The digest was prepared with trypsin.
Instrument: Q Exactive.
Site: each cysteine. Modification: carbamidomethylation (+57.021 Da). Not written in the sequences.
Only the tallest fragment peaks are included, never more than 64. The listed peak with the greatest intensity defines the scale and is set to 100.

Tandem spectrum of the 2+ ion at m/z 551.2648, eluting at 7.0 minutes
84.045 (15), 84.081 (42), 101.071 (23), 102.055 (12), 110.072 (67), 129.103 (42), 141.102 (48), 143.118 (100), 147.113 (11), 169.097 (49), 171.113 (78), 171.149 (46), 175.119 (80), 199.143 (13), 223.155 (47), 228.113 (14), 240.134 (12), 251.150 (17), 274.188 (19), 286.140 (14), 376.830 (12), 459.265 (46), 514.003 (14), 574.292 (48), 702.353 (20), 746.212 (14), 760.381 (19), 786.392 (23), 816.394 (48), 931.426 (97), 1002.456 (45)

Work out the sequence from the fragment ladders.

The neutral mass calculated from the precursor m/z 551.2648 and charge 2+ is 1100.515 Da.

Series: y; read from: C-terminus; start: water plus a proton (19.018):
y1 175.119: +156.101 = R
y2 274.188: +99.069 = V
y4 459.265: +185.077 = possibly A + N, or G + Q
y5 574.292: +115.027 = D
y6 702.353: +128.061 = Q
y7 816.394: +114.041 = N
y8 931.426: +115.032 = D
y9 1002.456: +71.030 = A
From the final y ion to the whole peptide (MH+): 99.07 = V

b series, read from the N-terminus, beginning at a proton (1.007):
b2 171.113: +170.106 = possibly A + V, or G + L/I
b3 286.140: +115.027 = D

What the steps support is VADNQD[gap 185.077]VR; they leave the rest open.

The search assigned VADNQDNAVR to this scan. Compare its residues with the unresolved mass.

NA weighs 185.080, for the gap of 185.077.
Total: 1100.521 Da calculated, 1100.515 Da from the precursor.

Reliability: 90%
Fragment matches: 84.045 immonium Q-NH3; 101.071 immonium Q; 143.118 a2; 171.113 b2; 175.119 y1; 274.188 y2; 286.140 b3; 459.265 y4; 574.292 y5; 702.353 y6; 816.394 y7; 931.426 y8; 1002.456 y9